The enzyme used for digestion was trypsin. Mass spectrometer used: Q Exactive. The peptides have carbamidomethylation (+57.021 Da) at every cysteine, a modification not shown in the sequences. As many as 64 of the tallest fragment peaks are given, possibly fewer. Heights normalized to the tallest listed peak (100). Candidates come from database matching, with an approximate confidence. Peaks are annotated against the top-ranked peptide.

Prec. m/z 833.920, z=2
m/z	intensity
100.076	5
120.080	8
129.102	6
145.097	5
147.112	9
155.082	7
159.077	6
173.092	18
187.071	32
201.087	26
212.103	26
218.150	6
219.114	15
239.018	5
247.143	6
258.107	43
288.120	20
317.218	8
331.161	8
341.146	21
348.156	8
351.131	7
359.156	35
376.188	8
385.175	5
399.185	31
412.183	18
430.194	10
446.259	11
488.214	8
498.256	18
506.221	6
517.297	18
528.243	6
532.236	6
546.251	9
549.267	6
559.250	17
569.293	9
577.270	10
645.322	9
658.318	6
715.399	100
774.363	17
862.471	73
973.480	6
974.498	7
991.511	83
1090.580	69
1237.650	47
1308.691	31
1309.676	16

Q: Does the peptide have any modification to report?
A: No, there is none to report.

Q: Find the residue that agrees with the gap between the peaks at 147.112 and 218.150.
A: The gap is 71.038, which matches alanine (A), residue mass 71.037.

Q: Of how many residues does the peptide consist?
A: 16 residues in total.

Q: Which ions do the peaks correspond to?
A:
y_1 +K: 147.112
y_2 +A: 218.150
y_3 +V: 317.218
y_4 +E: 446.259
y_5 +A: 517.297
y_7 +PT: 715.399
y_8 +F: 862.471
y_9 +E: 991.511
y_10 +V: 1090.580
y_11 +F: 1237.650
y_12 +A: 1308.691
b_2 +AT: 173.092
b_4 +GE: 359.156
b_5 +A: 430.194
y_1-H2O: 129.102
b_2-H2O: 155.082
b_3-H2O: 212.103
b_4-H2O: 341.146
b_5-H2O: 412.183
b_6-H2O: 559.250
b_7-H2O: 658.318
a_2: 145.097
a_4: 331.161
internal TG: 159.077
internal GE: 187.071
internal EA: 201.087
internal AF: 219.114
internal FV: 247.143
internal GEA: 258.107
internal TGE: 288.120
internal EAF: 348.156
internal FVE: 376.188
internal PTAE: 399.185
internal PTAEV: 498.256
internal PTAEVA: 569.293
F immonium: 120.080

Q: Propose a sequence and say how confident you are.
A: ATGEAFVEFPTAEVAK
How sure: very high, 99%